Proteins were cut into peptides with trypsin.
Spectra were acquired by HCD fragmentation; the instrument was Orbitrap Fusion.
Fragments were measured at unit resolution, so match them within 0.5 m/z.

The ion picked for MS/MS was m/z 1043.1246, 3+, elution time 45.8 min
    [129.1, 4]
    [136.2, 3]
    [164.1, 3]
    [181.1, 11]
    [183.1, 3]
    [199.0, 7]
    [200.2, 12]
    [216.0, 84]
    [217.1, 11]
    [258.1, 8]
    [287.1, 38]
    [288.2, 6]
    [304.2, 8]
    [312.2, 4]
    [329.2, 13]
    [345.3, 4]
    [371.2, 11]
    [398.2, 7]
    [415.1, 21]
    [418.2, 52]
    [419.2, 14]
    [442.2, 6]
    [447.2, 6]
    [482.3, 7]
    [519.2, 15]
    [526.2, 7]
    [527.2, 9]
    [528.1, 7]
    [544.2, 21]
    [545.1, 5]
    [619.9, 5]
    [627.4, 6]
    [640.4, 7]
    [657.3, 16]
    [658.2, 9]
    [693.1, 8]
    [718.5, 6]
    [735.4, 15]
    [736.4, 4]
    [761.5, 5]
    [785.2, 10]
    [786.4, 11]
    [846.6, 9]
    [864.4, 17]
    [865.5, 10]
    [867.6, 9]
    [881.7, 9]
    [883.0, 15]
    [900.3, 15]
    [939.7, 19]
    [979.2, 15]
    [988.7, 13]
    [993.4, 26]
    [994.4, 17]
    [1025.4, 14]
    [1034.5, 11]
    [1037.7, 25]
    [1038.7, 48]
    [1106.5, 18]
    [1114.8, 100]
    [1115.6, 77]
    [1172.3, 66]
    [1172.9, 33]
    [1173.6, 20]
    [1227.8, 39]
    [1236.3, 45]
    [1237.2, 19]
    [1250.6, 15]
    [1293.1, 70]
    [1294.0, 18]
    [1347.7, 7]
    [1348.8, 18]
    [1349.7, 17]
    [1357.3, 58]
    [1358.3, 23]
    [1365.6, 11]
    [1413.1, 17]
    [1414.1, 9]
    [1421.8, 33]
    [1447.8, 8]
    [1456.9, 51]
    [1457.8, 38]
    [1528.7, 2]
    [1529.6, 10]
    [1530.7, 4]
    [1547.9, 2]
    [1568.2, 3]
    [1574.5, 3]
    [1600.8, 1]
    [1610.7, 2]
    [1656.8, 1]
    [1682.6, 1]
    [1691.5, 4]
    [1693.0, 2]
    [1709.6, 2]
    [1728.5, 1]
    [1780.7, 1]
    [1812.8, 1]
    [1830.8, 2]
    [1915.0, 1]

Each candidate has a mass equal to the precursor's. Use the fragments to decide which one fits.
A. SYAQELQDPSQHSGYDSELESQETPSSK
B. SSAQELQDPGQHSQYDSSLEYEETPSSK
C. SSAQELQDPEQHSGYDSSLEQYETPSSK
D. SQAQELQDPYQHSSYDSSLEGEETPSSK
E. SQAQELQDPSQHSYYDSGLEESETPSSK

Candidate E: SQAQELQDPSQHSYYDSGLEESETPSSK.

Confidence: almost certain, 99%
Peak annotations:
129.1: y1-H2O
136.2: immonium Y
199.0: b2-NH3
216.0: b2
287.1: b3
304.2: y3-NH3
329.2: b6²⁺
398.2: b4-NH3
415.1: b4
418.2: y4
419.2: y4 isotope
519.2: y5
526.2: b5-H2O
527.2: b5-NH3
544.2: b5
545.1: b5 isotope
640.4: b6-NH3
657.3: b6
658.2: b6 isotope
735.4: y7
736.4: y7 isotope
785.2: b7
846.6: y15²⁺
864.4: y8
865.5: y8 isotope
881.7: b15²⁺ or y16-NH3²⁺
900.3: b8
939.7: b16²⁺
993.4: y9
994.4: y9 isotope
1106.5: y10
1114.8: y20²⁺
1172.3: y21²⁺
1236.3: y22²⁺
1250.6: y12
1293.1: y23²⁺
1357.3: y24²⁺
1365.6: y13
1447.8: b26²⁺ or y26-H2O²⁺
1456.9: y26²⁺
1528.7: y14